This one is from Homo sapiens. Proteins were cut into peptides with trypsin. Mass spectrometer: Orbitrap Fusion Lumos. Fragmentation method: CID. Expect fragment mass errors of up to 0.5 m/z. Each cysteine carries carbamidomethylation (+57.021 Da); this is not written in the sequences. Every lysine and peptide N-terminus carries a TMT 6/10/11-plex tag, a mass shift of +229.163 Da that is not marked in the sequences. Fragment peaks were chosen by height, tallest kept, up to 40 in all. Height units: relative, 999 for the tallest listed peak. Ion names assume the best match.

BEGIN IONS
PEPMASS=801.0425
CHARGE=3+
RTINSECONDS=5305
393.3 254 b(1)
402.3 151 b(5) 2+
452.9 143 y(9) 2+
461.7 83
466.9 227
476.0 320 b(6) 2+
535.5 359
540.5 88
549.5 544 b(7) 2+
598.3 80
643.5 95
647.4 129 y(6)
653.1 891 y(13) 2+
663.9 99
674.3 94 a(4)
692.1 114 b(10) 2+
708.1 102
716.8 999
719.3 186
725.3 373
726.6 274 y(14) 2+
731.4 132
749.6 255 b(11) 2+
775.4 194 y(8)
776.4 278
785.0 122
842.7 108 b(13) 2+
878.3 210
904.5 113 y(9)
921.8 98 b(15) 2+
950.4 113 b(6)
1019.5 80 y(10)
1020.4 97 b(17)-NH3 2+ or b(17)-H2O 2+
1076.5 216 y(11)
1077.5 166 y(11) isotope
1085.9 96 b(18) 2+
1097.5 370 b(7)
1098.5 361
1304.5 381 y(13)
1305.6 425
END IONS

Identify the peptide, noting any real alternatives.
{"YDHGTFFPMGDEGASSQIGR": "99%"}